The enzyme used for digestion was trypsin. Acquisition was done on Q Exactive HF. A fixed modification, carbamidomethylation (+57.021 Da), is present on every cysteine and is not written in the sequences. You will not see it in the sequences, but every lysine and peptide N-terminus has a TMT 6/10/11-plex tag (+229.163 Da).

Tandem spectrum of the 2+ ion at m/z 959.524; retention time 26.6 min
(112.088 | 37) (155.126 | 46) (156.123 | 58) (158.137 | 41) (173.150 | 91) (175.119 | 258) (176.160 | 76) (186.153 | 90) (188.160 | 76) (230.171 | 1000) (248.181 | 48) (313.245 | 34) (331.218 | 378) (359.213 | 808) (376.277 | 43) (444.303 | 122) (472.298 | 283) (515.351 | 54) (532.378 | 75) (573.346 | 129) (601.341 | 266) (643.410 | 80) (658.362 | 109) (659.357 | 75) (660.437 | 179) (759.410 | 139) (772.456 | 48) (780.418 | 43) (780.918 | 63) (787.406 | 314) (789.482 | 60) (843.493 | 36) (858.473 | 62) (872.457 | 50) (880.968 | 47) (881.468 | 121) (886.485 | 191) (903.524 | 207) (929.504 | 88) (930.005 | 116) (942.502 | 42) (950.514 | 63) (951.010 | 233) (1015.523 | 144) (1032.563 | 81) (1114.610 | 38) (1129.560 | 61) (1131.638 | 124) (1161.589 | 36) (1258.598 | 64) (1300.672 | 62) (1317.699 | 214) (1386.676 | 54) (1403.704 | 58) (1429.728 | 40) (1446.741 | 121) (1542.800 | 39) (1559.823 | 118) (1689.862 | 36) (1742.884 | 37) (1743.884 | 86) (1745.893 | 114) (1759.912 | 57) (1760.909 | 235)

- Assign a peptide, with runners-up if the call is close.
  ELEGEVENEQKR - very high, 99%

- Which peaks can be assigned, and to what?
  175.119 is y1; 532.378 is y2; 660.437 is y3; 789.482 is y4; 903.524 is y5; 1032.563 is y6; 1131.638 is y7; 1317.699 is y9; 659.357 is y9^2+; 1446.741 is y10; 1559.823 is y11; 780.418 is y11^2+; 359.213 is b1; 472.298 is b2; 601.341 is b3; 658.362 is b4; 787.406 is b5; 1015.523 is b7; 1129.560 is b8; 1258.598 is b9; 872.457 is b11^2+; 515.351 is y2-NH3; 643.410 is y3-NH3; 772.456 is y4-NH3; 1114.610 is y7-NH3; 1300.672 is y9-NH3; 1429.728 is y10-NH3; 1542.800 is y11-NH3; 331.218 is a1; 444.303 is a2; 573.346 is a3; 759.410 is a5; 950.514 is p-H2O^2+; 951.010 is p-NH3^2+; 112.088 is Imm-R-NH3; 230.171 is tag ion; 780.918 is y11^2+ isotope